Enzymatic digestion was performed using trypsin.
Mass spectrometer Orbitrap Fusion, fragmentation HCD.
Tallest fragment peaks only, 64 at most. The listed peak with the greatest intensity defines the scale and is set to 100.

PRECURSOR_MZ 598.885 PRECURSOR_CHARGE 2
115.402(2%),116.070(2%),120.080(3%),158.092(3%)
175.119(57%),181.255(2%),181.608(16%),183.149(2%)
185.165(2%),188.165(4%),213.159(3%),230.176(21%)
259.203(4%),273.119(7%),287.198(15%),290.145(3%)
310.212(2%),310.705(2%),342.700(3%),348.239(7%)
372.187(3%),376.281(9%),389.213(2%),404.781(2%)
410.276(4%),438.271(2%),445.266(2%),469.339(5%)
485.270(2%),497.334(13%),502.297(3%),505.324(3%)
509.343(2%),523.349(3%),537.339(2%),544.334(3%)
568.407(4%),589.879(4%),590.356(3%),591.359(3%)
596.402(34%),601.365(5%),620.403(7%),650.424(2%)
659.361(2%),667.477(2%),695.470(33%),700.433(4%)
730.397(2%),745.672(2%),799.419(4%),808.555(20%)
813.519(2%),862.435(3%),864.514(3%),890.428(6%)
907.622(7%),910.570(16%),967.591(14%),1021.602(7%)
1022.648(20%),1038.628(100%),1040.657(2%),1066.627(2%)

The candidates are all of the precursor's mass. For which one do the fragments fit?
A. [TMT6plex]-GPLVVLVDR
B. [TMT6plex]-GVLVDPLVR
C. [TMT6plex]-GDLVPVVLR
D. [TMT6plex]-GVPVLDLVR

Option A.

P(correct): 0.99
Marked peaks: 175.119 = y1+ | 290.145 = y2+ | 389.213 = y3+ | 502.297 = y4+ | 601.365 = y5+ | 700.433 = y6+ | 813.519 = y7+ | 910.570 = y8+ | 497.334 = b3+ | 596.402 = b4+ | 695.470 = b5+ | 808.555 = b6+ | 907.622 = b7+ | 1022.648 = b8+ | 158.092 = y1-NH3+ | 273.119 = y2-NH3+ | 372.187 = y3-NH3+ | 485.270 = y4-NH3+ | 469.339 = a3+ | 589.879 = parent-H2O++ | 185.165 = LV-CO internal | 213.159 = LV internal | 310.212 = PLV internal